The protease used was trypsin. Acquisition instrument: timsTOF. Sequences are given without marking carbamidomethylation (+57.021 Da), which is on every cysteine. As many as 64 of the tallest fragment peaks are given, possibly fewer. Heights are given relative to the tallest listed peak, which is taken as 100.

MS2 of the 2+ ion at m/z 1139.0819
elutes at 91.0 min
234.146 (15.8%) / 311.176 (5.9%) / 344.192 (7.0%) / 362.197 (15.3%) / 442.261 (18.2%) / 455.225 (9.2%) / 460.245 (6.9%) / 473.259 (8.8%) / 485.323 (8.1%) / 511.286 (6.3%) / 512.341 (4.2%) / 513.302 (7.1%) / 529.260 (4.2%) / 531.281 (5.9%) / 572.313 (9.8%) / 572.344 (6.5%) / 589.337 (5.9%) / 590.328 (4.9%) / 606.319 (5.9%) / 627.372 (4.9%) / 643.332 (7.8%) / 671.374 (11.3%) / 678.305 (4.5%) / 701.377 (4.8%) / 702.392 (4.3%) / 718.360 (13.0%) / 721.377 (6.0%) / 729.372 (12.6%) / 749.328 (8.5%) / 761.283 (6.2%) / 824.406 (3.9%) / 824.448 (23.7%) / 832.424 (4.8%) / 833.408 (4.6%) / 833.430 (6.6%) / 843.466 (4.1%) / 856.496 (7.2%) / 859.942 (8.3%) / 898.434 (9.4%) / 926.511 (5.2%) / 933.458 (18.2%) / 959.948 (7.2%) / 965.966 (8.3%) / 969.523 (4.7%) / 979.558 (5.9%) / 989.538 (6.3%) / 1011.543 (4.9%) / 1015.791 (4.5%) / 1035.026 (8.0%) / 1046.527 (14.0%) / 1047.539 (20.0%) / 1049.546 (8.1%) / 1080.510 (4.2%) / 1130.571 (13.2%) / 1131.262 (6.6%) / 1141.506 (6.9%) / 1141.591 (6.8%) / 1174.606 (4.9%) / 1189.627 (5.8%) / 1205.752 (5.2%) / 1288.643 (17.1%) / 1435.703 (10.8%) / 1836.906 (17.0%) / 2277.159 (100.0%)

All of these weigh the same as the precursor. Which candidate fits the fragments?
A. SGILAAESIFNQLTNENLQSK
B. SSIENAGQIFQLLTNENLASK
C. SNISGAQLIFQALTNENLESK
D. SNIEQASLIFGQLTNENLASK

A, peptide SGILAAESIFNQLTNENLQSK. The b and y ions that match come to 14 for A, 3 for B, 3 for C and 4 for D.

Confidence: almost certain, 99%
Labelled peaks:
m/z 234.146: y2
m/z 344.192: y3-H2O
m/z 362.197: y3
m/z 442.261: b5
m/z 513.302: b6
m/z 572.313: y5-NH3
m/z 589.337: y5
m/z 701.377: a8
m/z 718.360: y6
m/z 729.372: b8
m/z 824.448: b9-H2O
m/z 832.424: y7
m/z 933.458: y8
m/z 989.538: b10
m/z 1046.527: y9
m/z 1130.571: precursor-NH3(2+)
m/z 1174.606: y10
m/z 1288.643: y11
m/z 1435.703: y12
m/z 2277.159: precursor